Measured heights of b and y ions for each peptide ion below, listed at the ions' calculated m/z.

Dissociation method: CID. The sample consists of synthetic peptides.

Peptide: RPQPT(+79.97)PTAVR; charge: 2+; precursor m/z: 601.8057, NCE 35
(175.119,2) [y1]
(254.161,12) [b2]
(274.187,2) [y2]
(345.224,4) [y3]
(382.220,9) [b3]
(479.272,2) [b4]
(523.755,3) [y9++]
(543.325,100) [y5]
(660.286,5) [b5]
(724.339,2) [y6]
(821.392,12) [y7]
(929.424,2) [b8]
(949.450,1) [y8]
(1028.492,3) [b9]

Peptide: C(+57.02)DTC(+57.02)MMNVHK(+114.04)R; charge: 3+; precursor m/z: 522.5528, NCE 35
(175.119,4) [y1]
(209.132,3) [y2++]
(276.065,22) [b2]
(277.662,10) [y3++]
(327.196,9) [y4++]
(377.113,12) [b3]
(384.217,12) [y5++]
(417.257,15) [y2]
(449.737,30) [y6++]
(515.258,23) [y7++]
(537.143,3) [b4]
(554.316,27) [y3]
(575.201,4) [b9++]
(595.273,38) [y8++]
(645.797,100) [y9++]
(653.384,6) [y4]
(668.184,7) [b5]
(696.270,3) [b10++]
(703.310,21) [y10++]
(767.427,6) [y5]
(799.224,2) [b6]
(898.468,5) [y6]
(913.267,4) [b7]

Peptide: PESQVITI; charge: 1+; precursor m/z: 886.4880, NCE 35
(314.135,9) [b3]
(442.193,23) [b4]
(541.262,63) [b5]
(573.361,2) [y5]
(654.346,100) [b6]
(660.393,3) [y6]
(755.393,49) [b7]